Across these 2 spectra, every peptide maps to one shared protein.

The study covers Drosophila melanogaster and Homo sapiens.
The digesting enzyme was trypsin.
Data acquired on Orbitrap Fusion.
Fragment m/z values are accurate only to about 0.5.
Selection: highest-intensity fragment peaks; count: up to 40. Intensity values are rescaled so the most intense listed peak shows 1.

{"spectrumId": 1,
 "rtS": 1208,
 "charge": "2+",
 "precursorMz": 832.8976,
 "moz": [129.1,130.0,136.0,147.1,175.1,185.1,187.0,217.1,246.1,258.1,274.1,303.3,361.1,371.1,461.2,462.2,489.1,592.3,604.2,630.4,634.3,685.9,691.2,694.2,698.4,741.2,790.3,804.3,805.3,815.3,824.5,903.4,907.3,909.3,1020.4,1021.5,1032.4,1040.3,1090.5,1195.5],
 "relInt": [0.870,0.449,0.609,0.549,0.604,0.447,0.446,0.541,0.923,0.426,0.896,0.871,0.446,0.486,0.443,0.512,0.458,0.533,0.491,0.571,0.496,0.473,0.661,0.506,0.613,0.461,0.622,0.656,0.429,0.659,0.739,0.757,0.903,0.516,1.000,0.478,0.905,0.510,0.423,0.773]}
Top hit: TDGTEEELIQESSVK
Estimated probability: 99%
Peak labels: {"147.1": "y1", "790.3": "y7", "903.4": "y8", "1032.4": "y9", "217.1": "b2", "274.1": "b3", "129.1": "y1-H2O", "246.1": "y2 or a3"}

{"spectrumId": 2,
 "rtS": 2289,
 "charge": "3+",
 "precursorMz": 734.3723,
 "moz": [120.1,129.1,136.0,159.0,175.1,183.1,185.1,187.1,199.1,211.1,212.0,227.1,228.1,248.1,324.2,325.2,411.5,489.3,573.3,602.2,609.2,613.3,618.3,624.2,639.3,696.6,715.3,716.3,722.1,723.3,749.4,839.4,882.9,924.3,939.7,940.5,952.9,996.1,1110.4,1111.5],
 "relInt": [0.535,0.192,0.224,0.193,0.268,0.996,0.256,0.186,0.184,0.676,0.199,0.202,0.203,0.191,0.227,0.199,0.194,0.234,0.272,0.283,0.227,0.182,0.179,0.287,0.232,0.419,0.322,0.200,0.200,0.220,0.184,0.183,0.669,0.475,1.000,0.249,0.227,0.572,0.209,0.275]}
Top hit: LPIISDDLSHWSDIFTWR
Estimated probability: 99%
Peak labels: {"175.1": "y1", "609.2": "y4", "924.3": "y7", "1110.4": "y8", "624.2": "y9 2+", "839.4": "y13 2+", "882.9": "y14 2+", "939.7": "y15 2+", "996.1": "y16 2+", "696.6": "y17 3+", "211.1": "b2", "324.2": "b3", "715.3": "y11-H2O 2+", "183.1": "a2", "639.3": "b6 or b11 2+", "120.1": "immonium F", "159.0": "immonium W"}

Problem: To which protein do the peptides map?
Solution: Transcription-associated protein 1 (Nipped-A, Q8I8U7, Drosophila melanogaster).